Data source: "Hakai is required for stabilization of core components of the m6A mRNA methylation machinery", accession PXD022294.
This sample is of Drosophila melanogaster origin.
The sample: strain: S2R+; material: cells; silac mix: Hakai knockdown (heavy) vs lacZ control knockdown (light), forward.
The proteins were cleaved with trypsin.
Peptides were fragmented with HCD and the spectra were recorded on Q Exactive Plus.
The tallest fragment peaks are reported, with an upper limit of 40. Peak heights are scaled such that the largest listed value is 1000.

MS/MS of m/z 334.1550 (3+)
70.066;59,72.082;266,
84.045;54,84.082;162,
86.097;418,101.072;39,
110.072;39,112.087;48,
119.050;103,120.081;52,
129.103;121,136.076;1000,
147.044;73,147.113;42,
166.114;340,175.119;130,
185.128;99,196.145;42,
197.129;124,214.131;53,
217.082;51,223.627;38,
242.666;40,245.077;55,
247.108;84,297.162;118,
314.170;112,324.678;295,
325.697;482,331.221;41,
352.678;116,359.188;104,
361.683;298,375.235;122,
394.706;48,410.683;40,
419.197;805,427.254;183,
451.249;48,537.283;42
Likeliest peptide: YDEFDRR, probability 99%
Formula: C43H61N13O15
Theoretical neutral mass: 999.4410 Da
Intensity explained: 50%
Protein match: U1 small nuclear ribonucleoprotein 70 kDa (snRNP-U1-70K, P17133)
Location: 299-305
Protein's organism: Drosophila melanogaster
Observed mass: 999.443 Da
Order not shown by the fragments: none
Assignments: {"immonium E-H2O": 84.045, "immonium R-NH3": 112.087, "immonium F": 120.081, "immonium Y": 136.076, "y2++": 166.114, "y1": 175.119, "int(DE-CO)": 217.082, "y3++": 223.627, "int(DE)": 245.077, "y4++": 297.162, "y2": 331.221, "y5-H2O++": 352.678, "y5++": 361.683, "y6-NH3++": 410.683, "y6++": 419.197}